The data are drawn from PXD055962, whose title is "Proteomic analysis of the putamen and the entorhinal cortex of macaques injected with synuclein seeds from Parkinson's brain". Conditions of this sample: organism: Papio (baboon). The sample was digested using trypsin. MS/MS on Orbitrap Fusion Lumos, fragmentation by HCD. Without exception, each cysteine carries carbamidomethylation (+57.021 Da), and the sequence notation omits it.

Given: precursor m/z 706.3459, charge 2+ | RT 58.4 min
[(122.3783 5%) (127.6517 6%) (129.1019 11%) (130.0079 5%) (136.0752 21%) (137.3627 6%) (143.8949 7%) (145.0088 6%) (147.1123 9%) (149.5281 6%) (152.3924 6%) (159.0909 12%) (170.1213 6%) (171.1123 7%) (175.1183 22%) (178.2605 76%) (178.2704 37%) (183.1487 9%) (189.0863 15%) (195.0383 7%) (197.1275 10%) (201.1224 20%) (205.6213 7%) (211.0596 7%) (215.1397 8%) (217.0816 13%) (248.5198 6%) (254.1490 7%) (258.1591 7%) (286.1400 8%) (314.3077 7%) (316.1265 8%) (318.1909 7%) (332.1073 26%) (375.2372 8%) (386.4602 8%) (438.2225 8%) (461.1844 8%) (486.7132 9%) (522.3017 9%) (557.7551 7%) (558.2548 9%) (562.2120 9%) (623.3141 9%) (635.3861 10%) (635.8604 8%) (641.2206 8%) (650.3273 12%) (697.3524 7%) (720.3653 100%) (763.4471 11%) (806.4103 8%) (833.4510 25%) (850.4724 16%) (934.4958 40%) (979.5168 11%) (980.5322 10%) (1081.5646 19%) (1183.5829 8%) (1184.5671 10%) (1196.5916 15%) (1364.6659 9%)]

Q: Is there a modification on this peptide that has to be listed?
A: The answer is yes: oxidation on M4.

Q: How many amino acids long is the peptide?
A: The peptide is 12 residues long.

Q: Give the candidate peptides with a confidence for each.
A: DLGM[+15.9949]ESQIFISR
How sure: almost certain
Other contenders: n/a

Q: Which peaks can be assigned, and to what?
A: y1 = 175.1183, a2 = 201.1224, b3 = 286.1400, y3 = 375.2372, y4 = 522.3017, b5 = 562.2120, y5 = 635.3861, precursor-H2O^2+ = 697.3524, y6 = 763.4471, y7-NH3 = 833.4510, y7 = 850.4724, y8 = 979.5168, y10 = 1183.5829
Further peaks fit a co-eluting peptide: SEDFTLPAYVDR (2+), giving b2 = 217.0816, b3 = 332.1073, y5 = 623.3141, y6 = 720.3653, y8 = 934.4958, y9 = 1081.5646, y10 = 1196.5916